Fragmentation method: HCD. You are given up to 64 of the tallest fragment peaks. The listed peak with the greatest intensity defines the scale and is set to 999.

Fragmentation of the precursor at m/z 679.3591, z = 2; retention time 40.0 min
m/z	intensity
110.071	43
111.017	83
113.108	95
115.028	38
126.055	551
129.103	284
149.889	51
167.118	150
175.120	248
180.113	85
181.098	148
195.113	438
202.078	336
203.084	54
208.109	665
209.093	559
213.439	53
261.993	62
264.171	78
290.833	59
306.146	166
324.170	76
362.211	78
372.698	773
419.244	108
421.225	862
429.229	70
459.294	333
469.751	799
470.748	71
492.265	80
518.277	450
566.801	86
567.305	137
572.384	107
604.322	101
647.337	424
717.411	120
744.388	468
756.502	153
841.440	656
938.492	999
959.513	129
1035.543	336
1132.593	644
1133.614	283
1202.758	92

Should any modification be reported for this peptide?
No, none to report.

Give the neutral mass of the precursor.
Result 1356.704 Da; calc: (m/z − 1.00728) × 2.

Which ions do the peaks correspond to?
175.12 y1 +R, 419.24 y3 +PF, 647.34 y5 +PM, 744.39 y6 +P, 372.70 y6²⁺, 841.44 y7 +P, 421.23 y7²⁺, 938.49 y8 +P, 469.75 y8²⁺, 1035.54 y9 +P, 518.28 y9²⁺, 1132.59 y10 +P, 566.80 y10²⁺, 208.11 b2-H2O, 209.09 b2-NH3, 306.15 b3-NH3, 167.12 int. PP-CO, 195.11 int. PP

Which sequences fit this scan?
QPPPPPPPMPFR
Match probability: 0.99

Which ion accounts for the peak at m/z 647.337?
The ion observed at m/z 647.337 is y5. It represents the last 5 residues (PMPFR), charge 1+.

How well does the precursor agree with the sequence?
The error is +1.8 ppm relative to the theoretical m/z of 679.3579.

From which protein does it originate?
ELL-associated factor 1 (EAF1, Q96JC9), residues 135 to 146.